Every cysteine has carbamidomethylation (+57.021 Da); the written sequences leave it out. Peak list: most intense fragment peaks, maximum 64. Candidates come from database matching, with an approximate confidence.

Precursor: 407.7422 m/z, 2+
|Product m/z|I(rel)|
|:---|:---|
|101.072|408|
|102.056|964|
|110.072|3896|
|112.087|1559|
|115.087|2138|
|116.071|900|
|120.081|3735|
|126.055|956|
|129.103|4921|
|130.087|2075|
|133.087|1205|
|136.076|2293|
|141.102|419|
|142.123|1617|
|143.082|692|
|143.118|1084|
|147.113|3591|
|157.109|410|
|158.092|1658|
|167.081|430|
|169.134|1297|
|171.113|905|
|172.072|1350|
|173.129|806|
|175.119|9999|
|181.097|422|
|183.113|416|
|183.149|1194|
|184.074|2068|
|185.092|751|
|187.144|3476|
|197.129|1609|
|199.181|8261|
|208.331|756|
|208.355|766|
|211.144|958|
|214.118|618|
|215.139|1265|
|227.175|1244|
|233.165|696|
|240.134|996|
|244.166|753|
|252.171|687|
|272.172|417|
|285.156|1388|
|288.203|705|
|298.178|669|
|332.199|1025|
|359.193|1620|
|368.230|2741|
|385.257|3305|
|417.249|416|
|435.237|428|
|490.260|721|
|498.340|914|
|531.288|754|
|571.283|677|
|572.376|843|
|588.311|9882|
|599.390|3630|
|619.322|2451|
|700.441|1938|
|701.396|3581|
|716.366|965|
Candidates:
1. LLGNLER (99%)
Modifications: none | Calculated monoisotopic mass: 813.4709 Da | Share of listed intensity explained: 35% | Bonds covered: 5 of 6 | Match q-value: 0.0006 | Source protein: Multiprotein-bridging factor 1 (mbf-1, Q871W6) | Species: Neurospora crassa
Matched peaks:
175.12	y(1)+
417.25	y(3)+
531.29	y(4)+
588.31	y(5)+
701.40	y(6)+
227.18	b(2)+
157.11	y(1)-H2O+
158.09	y(1)-NH3+
571.28	y(5)-NH3+
199.18	a(2)+
285.16	internal-LGN
102.06	imm. E
112.09	imm. R-NH3

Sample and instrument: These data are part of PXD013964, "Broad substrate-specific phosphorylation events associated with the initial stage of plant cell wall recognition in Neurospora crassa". Species sampled: Neurospora crassa. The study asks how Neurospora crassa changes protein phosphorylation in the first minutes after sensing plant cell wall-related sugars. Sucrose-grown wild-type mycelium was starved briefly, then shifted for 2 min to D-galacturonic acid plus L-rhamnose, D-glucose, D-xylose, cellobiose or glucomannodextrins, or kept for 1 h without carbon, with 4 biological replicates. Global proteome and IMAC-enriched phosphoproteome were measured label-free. Digestion was done with trypsin. Acquisition was done on Q Exactive.